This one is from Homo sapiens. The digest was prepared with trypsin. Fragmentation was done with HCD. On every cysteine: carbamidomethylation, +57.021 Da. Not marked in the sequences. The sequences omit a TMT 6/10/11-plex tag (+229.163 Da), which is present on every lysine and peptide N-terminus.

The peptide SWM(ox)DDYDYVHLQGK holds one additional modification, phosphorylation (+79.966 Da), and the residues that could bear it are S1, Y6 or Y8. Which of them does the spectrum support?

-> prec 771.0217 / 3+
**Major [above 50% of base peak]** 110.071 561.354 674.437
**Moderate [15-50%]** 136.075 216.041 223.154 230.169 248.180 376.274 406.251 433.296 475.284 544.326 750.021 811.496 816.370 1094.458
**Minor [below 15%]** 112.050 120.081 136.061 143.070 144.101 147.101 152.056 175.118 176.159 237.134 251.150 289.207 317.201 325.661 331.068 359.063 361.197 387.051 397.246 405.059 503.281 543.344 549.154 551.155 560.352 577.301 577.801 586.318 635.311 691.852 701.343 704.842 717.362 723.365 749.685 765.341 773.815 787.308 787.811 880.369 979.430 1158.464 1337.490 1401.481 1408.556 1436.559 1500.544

The peptide is SWM(ox)DDYDY(ph)VHLQGK; the site is Y8. On the basis of y7^2+ at 577.301 and b7 at 1158.464, the site that fits is Y8, not Y6. Ion evidence (b2 at 503.281, b5 at 880.369 and b7 at 1158.464) fits Y8, not S1.

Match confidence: probable
Peak annotations: 376.274 is y1; 433.296 is y2; 561.354 is y3; 674.437 is y4; 811.496 is y5; 406.251 is y5^2+; 577.301 is y7^2+; 317.201 is b1; 503.281 is b2; 765.341 is b4; 880.369 is b5; 1158.464 is b7; 1401.481 is b8; 1500.544 is b9; 543.344 is y3-H2O; 544.326 is y3-NH3; 586.318 is b3-CH4SO; 701.343 is b4-CH4SO; 816.370 is b5-CH4SO; 979.430 is b6-CH4SO; 1094.458 is b7-CH4SO; 1337.490 is b8-CH4SO; 1436.559 is b9-CH4SO; 289.207 is a1; 475.284 is a2; 749.685 is p-CH4SO^3+; 223.154 is int. HL-CO; 237.134 is int. VH; 251.150 is int. HL; 331.068 is int. DY(ph)-CO; 359.063 is int. DY(ph); 110.071 is H immonium; 136.075 is Y immonium; 216.041 is Y(ph) immonium; 230.169 is cleaved tag; 577.801 is y7^2+ isotope